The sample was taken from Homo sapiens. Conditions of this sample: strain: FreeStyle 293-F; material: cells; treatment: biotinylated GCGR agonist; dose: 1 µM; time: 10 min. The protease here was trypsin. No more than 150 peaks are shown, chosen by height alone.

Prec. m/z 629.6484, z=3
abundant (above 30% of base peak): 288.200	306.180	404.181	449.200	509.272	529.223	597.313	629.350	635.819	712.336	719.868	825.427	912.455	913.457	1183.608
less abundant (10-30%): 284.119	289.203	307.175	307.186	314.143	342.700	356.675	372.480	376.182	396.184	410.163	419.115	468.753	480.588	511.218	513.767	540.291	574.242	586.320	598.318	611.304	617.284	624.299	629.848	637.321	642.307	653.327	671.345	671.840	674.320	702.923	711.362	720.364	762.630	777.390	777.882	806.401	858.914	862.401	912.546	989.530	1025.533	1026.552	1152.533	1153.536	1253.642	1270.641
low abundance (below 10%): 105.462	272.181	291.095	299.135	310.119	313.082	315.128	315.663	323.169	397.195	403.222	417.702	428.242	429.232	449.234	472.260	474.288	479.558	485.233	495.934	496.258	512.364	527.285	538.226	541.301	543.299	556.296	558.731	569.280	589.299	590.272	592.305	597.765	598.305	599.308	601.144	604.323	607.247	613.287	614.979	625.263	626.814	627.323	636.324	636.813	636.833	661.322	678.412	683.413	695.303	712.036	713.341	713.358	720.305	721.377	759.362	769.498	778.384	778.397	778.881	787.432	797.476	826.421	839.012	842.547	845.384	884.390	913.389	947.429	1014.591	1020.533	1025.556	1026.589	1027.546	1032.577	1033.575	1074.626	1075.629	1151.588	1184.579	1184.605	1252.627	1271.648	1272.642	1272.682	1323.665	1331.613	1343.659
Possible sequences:
1. [+57.0215]-LYDPASGTISLDGHDIR	fairly confident, 85%
Error: +3.4 ppm | Intensity explained: 48% | Species: Homo sapiens | Residues the ladder does not order: G7-T8, I16-R17
Fragment annotation:
288.200,y2
289.203,y2 iso1
306.180,a2
307.186,a2 iso1
356.675,y6(2+)
403.222,y3
429.232,ISLD internal
449.200,b3
527.285,PASGTI internal
540.291,y4
589.299,a5
592.305,y11(2+)
597.313,y5
598.318,y5 iso1
617.284,b5
626.814,y12-18(2+)
635.819,y12(2+)
636.324,y12(2+) iso1
671.345,y13(2+)
671.840,y13(2+) iso1
695.303,y6-17
711.362,y14-17(2+)
712.336,y6
713.341,y6 iso1
719.868,y14(2+)
720.364,y14(2+) iso1
777.390,y15(2+)
825.427,y7
858.914,y16(2+)
862.401,b8
912.455,y8
913.457,y8 iso1
1025.533,y9
1183.608,y11
1184.605,y11 iso1
1252.627,y12-18
1270.641,y12
1271.648,y12 iso1
1272.642,y12 iso2
1323.665,y13-18